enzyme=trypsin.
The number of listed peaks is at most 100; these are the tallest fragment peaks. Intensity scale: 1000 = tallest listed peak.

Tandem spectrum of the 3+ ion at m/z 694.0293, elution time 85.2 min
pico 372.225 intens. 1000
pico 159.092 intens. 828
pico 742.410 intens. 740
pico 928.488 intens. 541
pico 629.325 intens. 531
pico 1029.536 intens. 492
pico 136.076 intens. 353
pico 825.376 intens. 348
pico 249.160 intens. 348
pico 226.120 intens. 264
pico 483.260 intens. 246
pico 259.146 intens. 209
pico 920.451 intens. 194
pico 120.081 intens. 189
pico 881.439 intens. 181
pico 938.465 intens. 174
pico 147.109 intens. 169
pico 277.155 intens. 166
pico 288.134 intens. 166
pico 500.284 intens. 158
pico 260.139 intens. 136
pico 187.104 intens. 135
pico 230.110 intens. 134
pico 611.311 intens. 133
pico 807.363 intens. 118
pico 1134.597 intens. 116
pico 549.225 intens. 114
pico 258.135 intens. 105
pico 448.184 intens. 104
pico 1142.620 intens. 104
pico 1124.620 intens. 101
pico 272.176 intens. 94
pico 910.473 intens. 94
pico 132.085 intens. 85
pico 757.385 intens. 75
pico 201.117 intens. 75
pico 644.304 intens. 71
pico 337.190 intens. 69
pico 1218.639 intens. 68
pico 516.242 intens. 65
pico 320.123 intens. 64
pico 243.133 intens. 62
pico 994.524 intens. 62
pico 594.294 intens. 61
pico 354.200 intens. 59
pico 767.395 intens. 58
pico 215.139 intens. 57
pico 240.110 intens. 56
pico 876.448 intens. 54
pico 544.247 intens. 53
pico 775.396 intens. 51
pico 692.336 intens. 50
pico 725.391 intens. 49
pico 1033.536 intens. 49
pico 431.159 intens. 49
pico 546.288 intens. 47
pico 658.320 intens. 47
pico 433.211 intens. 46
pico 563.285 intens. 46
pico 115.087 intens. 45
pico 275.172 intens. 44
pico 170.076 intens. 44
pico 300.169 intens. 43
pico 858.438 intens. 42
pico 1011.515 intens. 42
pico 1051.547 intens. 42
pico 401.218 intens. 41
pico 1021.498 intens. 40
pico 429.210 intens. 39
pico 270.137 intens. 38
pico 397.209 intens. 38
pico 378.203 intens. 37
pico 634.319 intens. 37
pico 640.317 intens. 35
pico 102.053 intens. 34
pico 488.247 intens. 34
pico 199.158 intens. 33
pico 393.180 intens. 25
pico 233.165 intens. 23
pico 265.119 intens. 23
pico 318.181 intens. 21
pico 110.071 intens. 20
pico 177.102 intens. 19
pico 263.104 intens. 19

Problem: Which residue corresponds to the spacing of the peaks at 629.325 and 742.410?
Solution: They sit 113.085 apart, and that matches leucine or isoleucine (L/I) (residue mass 113.084).

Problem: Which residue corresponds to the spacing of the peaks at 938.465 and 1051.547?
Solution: Here the gap is 113.082, a match for leucine or isoleucine (L/I) with its residue mass of 113.084.

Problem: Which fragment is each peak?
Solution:
mz,ion
275.172,y2 +QK
372.225,y3 +P
500.284,y4 +Q
629.325,y5 +E
742.410,y6 +L
928.488,y7 +W
1029.536,y8 +T
1142.620,y9 +L
277.155,b2 +LY
378.203,b3 +T
563.285,b5 +QG
825.376,b7 +FD
938.465,b8 +I
1051.547,b9 +L
483.260,y4-NH3
611.311,y5-H2O
910.473,y7-H2O
1124.620,y9-H2O
259.146,b2-H2O
488.247,b4-H2O
692.336,b6-H2O
807.363,b7-H2O
920.451,b8-H2O
1033.536,b9-H2O
249.160,a2
215.139,int. LT
226.120,int. QP
243.133,int. LE
260.139,int. TW-CO
263.104,int. FD
265.119,int. YT
272.176,int. WL-CO
288.134,int. TW
300.169,int. WL
320.123,int. GFD
393.180,int. YTQ
401.218,int. LTW
429.210,int. WLE
433.211,int. GFDI
448.184,int. QGFD
120.081,imm(F)
136.076,imm(Y)
159.092,imm(W)

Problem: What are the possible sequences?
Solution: LYTQGFDILTWLEQPQK
Assignment confidence: very high
Runners-up: -